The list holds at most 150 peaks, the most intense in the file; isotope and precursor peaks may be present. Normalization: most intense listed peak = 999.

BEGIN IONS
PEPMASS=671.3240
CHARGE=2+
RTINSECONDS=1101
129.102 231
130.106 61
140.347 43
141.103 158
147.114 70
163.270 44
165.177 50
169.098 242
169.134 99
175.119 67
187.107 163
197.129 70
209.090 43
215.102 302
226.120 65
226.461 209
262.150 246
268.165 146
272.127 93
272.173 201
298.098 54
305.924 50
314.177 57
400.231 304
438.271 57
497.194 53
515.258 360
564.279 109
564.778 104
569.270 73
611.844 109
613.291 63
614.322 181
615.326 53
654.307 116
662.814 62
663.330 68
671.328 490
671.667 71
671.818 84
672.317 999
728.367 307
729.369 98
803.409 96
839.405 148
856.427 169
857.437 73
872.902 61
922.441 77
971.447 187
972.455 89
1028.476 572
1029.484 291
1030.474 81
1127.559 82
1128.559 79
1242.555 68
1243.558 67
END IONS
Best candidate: VDVGDQNVDGAPR
Confidence: confident
Formula: C54H88N18O22
Calculated monoisotopic mass: 1340.6321 Da
Precursor error: +1.0 ppm
Backbone bonds with an ion: 11 of 12
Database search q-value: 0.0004
Precursor neutral mass: 1340.633 Da
Order not fixed by the main ion series: G10-A11
Peak labels:
ion	m/z
y10	1028.476
parent^2	671.328
y5	515.258
y7	728.367
y4	400.231
b2	215.102
y10 iso1	1029.484
int(AP)	169.098
y2	272.173
y9	971.447
y6	614.322
y8	856.427
a2	187.107
int(AP-CO)	141.103
y8-NH3	839.405
y11^2	564.279
y11^2 iso1	564.778
y7 iso1	729.369
y9 iso1	972.455
y11	1127.559
y11 iso1	1128.559
y8 iso1	857.437
y12	1242.555
y1	175.119
y12 iso1	1243.558
int(GAP)	226.120
parent-NH3^2	662.814
b3	314.177
y6 iso1	615.326

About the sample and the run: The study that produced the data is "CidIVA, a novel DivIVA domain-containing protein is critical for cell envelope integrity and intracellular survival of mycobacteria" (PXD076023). Conditions of this sample: organism: Mycobacterium smegmatis; material: cell lysate immunoprecipitate; treatment: anti-FLAG pull-down; time: 12 h growth. The digesting enzyme was trypsin. The peptide ions were fragmented by HCD; the mass spectrometer was orbitrap.